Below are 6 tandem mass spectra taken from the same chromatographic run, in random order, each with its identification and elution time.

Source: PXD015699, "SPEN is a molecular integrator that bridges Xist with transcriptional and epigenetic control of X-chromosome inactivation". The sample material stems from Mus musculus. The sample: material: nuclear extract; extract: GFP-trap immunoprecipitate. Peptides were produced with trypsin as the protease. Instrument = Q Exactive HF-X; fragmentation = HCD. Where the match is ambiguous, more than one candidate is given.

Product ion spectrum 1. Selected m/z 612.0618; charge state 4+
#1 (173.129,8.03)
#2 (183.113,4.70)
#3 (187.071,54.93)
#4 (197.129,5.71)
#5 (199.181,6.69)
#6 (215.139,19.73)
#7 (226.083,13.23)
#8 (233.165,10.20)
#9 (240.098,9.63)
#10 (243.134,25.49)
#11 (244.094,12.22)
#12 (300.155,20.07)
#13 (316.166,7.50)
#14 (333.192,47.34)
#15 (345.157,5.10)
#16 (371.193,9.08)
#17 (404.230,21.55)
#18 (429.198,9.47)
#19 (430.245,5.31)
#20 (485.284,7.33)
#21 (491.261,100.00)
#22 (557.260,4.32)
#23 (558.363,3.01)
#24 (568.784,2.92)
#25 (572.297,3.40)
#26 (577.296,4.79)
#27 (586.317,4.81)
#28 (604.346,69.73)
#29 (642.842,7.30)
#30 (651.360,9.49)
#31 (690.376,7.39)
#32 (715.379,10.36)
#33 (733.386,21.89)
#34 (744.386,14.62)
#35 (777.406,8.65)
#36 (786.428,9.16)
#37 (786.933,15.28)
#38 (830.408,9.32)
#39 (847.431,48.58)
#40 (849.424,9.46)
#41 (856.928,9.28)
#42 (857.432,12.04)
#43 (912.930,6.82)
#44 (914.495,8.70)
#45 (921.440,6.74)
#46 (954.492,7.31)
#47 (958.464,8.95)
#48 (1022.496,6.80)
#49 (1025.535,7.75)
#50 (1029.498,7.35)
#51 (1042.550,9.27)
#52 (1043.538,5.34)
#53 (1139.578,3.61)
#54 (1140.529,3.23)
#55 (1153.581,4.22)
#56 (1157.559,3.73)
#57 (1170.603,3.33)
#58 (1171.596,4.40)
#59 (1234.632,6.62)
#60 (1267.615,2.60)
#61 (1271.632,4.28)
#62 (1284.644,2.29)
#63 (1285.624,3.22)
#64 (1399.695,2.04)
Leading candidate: GELEQTKDKLEQAQNELSAWK, probability 99%
What each peak is:
b2: 187.07
int(EL-CO): 215.14
int(NE-H2O): 226.08
int(EL): 243.13
int(NE): 244.09
b3: 300.16
y2-NH3: 316.17
y2: 333.19
int(SAW): 345.16
int(LEQ): 371.19
y3: 404.23
b4: 429.20
y4: 491.26
b5: 557.26
y5: 604.35
y6-H2O: 715.38
y6: 733.39
y7: 847.43
b15^2: 856.93
b15^2+i: 857.43
b16-NH3^2: 912.93
b16^2: 921.44
y8-NH3: 958.46
y9-NH3: 1029.50
y10-NH3: 1157.56
y11-H2O: 1285.62
b12: 1399.70
RT: 62.6 min

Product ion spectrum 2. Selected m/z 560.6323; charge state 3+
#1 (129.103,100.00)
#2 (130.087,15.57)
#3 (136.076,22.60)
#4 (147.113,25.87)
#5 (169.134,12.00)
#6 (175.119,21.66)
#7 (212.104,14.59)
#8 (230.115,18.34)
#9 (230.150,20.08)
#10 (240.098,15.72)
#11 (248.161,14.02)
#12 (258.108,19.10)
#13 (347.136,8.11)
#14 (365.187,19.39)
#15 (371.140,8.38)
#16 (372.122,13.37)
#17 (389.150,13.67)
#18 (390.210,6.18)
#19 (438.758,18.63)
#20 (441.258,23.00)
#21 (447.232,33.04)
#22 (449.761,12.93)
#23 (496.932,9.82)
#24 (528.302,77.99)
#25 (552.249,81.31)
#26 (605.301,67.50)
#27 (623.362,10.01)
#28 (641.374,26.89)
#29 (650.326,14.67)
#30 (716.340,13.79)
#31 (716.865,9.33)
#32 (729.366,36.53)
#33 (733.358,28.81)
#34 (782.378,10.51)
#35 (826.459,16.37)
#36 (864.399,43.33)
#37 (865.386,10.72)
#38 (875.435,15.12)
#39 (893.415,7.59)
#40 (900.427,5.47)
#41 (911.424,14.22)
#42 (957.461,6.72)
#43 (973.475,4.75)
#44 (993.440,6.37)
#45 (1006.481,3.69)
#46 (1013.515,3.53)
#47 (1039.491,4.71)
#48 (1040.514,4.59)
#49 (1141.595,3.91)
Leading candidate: RVANVTKEDQPGHTK, probability 99%
What each peak is:
y1-H2O: 129.10
y1-NH3: 130.09
y1: 147.11
y2-H2O: 230.15
y2: 248.16
b4: 441.26
b8^2: 449.76
b6-H2O: 623.36
b6: 641.37
y6-NH3: 650.33
b13^2: 716.87
y7: 782.38
y8-H2O: 893.42
y8: 911.42
b10: 1141.60
Apparently also in the isolation window: QEMQSAGSQR/2 at m/z 561.25, with y1 175.12, b2 258.11, b3 389.15, y3 390.21, y4 447.23, y6 605.30, y7 733.36, y8 864.40, y9 993.44
RT: 17.2 min

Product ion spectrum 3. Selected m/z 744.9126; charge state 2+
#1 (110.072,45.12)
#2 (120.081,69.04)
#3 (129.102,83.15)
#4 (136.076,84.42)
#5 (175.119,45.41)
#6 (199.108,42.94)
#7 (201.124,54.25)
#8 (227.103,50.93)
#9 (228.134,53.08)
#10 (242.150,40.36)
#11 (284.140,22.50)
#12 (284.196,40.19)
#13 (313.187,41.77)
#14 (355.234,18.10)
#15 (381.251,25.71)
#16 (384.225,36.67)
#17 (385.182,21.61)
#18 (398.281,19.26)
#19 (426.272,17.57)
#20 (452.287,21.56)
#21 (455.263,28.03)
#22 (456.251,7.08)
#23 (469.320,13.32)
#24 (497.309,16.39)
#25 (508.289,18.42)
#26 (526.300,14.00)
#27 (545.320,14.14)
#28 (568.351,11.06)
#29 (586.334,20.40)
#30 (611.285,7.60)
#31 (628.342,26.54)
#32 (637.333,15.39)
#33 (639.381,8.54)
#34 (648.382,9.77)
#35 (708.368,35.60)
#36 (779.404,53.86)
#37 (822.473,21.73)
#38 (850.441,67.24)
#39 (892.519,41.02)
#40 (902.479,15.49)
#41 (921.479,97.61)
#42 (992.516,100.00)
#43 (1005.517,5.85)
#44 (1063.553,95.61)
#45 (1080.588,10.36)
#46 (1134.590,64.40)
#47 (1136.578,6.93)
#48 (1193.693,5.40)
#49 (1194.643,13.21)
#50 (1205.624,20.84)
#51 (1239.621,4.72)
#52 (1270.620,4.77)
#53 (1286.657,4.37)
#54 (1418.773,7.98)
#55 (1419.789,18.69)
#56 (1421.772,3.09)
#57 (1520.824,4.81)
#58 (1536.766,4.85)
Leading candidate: LGLAAAAAAAAELYGR, probability 99%
What each peak is:
imm Y: 136.08
y1: 175.12
int(GLA): 242.15
b3: 284.20
int(GLAA): 313.19
b4: 355.23
b5: 426.27
b6: 497.31
y4: 508.29
b7: 568.35
y5: 637.33
b8: 639.38
y6: 708.37
y7: 779.40
y8: 850.44
y9: 921.48
y10: 992.52
y11: 1063.55
y12: 1134.59
y13: 1205.62
RT: 80.6 min

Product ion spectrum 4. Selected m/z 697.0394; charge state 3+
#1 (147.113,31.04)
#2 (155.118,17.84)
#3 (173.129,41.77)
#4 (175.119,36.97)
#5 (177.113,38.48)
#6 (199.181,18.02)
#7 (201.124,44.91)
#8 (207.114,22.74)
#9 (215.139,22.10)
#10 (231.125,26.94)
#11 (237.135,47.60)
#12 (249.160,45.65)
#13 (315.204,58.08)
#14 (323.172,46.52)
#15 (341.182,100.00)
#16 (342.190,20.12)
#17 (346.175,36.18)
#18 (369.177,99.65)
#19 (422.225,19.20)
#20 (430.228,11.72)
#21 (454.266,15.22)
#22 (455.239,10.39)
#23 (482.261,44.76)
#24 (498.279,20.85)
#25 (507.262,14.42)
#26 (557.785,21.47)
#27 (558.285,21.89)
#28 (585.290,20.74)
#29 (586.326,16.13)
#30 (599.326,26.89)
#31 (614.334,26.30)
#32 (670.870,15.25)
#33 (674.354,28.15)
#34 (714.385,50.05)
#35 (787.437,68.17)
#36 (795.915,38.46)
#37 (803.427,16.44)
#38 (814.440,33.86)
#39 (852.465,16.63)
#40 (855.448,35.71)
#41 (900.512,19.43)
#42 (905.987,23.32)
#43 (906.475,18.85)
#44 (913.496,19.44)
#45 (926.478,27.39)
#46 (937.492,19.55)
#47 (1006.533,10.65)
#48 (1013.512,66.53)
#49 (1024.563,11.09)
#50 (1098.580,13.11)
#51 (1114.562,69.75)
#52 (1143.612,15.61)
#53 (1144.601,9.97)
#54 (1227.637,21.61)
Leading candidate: QGSILYSLLTSAQQTHVSR, probability 99%
What each peak is:
y1: 175.12
b4-NH3: 369.18
y8-NH3^2: 455.24
b5-NH3: 482.26
y4: 498.28
y9^2: 507.26
y10^2: 557.79
y10^2+i: 558.29
y5: 599.33
y11^2: 614.33
y12^2: 670.87
y13^2: 714.39
y14^2: 795.92
y15^2: 852.47
y7: 855.45
y8: 926.48
y9: 1013.51
y10: 1114.56
y11: 1227.64
RT: 93.9 min

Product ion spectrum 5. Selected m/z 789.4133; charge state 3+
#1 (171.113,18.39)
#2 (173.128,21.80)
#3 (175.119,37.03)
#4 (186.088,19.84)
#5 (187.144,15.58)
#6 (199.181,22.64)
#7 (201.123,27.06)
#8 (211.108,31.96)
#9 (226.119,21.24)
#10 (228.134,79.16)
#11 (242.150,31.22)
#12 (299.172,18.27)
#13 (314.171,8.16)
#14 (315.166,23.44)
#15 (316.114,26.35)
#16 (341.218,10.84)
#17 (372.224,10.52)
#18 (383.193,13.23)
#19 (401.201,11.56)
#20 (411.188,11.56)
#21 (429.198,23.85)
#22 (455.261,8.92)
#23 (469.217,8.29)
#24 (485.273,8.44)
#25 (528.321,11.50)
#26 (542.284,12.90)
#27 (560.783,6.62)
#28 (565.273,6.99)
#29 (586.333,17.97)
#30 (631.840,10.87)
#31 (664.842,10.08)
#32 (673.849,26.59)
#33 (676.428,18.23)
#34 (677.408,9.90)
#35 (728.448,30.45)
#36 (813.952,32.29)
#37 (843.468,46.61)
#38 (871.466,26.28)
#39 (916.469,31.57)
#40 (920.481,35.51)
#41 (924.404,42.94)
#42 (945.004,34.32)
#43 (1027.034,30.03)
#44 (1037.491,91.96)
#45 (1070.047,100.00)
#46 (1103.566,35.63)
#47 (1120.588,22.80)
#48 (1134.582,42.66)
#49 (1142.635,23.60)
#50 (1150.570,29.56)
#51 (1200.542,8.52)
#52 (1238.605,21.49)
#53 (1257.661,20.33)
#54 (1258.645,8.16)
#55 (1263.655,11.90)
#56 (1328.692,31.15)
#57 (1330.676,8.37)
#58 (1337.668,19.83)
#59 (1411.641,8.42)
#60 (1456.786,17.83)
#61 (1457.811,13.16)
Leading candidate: VQSYFDGIKADWLDSIRPQK, probability 99%
What each peak is:
b2-NH3: 211.11
b2: 228.13
b3: 315.17
y3: 372.22
y4: 528.32
y11^2: 664.84
y6: 728.45
y14^2: 813.95
y7: 843.47
y15^2: 871.47
y16^2: 945.00
y18^2: 1070.05
y9: 1142.64
y10: 1257.66
y11: 1328.69
y12: 1456.79
RT: 73.3 min

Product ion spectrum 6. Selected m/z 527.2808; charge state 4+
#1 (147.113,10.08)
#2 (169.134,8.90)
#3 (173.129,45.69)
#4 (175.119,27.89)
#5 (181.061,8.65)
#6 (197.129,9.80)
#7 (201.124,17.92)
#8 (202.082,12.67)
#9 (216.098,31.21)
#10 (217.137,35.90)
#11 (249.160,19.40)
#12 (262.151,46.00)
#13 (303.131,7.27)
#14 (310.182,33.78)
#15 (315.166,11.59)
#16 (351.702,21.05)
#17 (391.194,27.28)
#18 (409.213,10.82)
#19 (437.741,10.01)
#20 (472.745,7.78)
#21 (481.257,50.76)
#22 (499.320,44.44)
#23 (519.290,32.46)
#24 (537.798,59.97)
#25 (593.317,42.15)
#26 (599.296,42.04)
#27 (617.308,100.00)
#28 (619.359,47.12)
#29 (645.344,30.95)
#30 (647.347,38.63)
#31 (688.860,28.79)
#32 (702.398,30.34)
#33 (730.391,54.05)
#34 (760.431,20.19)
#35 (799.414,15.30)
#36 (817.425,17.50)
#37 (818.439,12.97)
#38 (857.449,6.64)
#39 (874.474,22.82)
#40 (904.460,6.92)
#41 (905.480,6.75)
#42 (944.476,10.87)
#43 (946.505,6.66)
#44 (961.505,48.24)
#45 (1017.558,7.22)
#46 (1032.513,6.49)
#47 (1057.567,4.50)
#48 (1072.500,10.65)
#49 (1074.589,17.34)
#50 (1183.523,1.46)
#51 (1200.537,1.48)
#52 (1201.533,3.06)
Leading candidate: MRIESLSSQLSNLQKESR, probability 99%
What each peak is:
int(SL-CO): 173.13
y1: 175.12
int(SL): 201.12
int(SN): 202.08
int(SQ): 216.10
y2: 262.15
int(SSQ): 303.13
int(LSN): 315.17
y3: 391.19
b7^2: 409.21
y7^2: 437.74
y8-NH3^2: 472.75
y8^2: 481.26
y4: 519.29
y9^2: 537.80
y10-NH3^2: 593.32
b5-H2O: 599.30
b5: 617.31
y11^2: 645.34
y5: 647.35
y12^2: 688.86
a6: 702.40
b6: 730.39
y6: 760.43
b7-H2O: 799.41
b7: 817.43
y7-NH3: 857.45
y7: 874.47
b8: 904.46
y8-NH3: 944.48
y8: 961.51
b9: 1032.51
y9-NH3: 1057.57
y9: 1074.59
RT: 51.4 min